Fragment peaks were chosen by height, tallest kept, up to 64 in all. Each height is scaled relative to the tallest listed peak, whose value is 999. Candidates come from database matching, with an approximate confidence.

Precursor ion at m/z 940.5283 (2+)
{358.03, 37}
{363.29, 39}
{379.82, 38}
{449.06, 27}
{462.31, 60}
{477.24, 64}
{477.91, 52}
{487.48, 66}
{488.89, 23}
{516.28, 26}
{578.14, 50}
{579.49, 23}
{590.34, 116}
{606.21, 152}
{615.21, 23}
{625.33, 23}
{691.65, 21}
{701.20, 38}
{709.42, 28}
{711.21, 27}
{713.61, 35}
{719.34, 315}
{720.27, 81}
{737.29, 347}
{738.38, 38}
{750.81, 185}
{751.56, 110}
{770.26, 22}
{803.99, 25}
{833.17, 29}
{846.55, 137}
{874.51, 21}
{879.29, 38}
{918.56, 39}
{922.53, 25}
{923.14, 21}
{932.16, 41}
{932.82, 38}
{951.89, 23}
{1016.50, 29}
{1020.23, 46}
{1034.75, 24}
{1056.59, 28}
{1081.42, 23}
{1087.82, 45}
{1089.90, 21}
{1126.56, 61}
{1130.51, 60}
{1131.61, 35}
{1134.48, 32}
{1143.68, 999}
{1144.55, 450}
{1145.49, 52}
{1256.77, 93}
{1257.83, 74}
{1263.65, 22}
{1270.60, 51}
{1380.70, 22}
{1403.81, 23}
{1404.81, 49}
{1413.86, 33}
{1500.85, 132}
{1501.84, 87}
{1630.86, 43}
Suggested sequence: ESYPFLPTVIDGVVLPK(+6)
Match confidence: high
Modified residues: a heavy SILAC label on K17
Error: -0.9 ppm
Bond coverage: 8 of 16
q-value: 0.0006
Source protein: Carboxylesterase 1D (Ces1d, Q8VCT4)
Residues: 313-329
Species: Mus musculus
Fragment annotation:
ion	m/z
y3	363.29
y4	462.31
y8	846.55
y11	1143.68
y12	1256.77
y13	1403.81
y14	1500.85
y14²⁺	750.81
b4	477.24
b6	737.29
b15	1630.86
b5-H2O	606.21
b6-H2O	719.34
b9-H2O	1016.50
a6	709.42
b6-H2O isotope	720.27
b6 isotope	738.38
y11 isotope	1144.55
y12 isotope	1257.83
y14 isotope	1501.84

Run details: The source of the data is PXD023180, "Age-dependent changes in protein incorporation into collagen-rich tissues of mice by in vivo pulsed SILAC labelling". Derived from Mus musculus. The sample: treatment: pulsed SILAC heavy lysine diet. Proteins were proteolysed with trypsin. Fragment ions were generated by CID. Expect fragment mass errors of up to 0.5 m/z.